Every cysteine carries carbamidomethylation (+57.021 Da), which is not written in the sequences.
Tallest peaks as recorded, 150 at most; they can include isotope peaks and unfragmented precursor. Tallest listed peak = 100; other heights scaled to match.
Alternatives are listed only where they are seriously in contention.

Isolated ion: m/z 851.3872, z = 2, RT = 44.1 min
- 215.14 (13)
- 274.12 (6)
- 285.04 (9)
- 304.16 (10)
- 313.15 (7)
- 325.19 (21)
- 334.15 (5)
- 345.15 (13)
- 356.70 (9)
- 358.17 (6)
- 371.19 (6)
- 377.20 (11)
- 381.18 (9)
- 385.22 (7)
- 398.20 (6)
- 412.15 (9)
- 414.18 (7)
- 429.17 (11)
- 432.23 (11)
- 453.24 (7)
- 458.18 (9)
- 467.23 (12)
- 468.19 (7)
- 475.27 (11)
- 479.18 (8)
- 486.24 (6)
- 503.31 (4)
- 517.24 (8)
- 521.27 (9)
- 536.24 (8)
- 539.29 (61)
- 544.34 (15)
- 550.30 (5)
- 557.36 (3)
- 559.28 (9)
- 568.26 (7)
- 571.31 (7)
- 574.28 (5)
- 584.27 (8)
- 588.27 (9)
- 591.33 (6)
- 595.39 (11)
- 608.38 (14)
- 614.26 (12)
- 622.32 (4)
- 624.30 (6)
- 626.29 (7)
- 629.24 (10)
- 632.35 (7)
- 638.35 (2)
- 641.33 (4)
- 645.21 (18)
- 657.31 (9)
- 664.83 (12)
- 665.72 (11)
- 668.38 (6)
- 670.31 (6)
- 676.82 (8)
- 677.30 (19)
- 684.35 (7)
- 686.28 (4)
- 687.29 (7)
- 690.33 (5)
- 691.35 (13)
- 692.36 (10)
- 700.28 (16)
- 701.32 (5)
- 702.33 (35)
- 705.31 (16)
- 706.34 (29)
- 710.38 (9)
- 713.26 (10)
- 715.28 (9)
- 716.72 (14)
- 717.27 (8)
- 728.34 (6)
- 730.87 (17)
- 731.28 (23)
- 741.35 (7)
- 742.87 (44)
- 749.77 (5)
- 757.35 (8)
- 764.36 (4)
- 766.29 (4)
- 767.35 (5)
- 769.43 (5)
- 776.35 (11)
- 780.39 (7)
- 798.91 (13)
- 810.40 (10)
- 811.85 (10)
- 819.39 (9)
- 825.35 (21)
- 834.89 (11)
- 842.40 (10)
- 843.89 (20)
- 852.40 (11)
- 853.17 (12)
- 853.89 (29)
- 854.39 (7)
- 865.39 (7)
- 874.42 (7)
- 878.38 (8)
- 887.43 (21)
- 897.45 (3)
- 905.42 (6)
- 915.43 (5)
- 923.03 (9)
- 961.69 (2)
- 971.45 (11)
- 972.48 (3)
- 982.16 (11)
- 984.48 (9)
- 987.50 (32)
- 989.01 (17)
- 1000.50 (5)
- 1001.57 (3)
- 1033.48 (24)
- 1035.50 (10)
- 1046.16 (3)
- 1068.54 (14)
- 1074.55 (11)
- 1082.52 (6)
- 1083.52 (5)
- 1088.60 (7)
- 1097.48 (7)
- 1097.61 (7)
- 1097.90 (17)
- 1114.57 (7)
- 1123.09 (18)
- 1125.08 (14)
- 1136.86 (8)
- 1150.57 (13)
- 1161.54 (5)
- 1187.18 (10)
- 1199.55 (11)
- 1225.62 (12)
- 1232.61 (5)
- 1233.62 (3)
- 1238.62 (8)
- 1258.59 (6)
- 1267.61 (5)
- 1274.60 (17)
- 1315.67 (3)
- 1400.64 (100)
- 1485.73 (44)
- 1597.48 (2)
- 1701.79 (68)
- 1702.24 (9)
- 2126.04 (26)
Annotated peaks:
ion	m/z
y2 +ER	304.16
y6	874.42
y7 +P	971.45
y7^2	486.24
y11	1400.64
b6	731.28
b6-18	713.26
a2	274.12
Leading candidate: WDPNM[Oxidation]APYIYMER (0.70); alternatively WDPNMAPYIYM[Oxidation]ER (0.05); alternatively something unlisted (0.25)
Neutral mass: 1700.760 Da

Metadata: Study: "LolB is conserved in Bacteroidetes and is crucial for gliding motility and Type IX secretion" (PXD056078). The material is from Flavobacterium johnsoniae. The digesting enzyme was trypsin. The mass spectrometer used for acquisition was timsTOF Pro.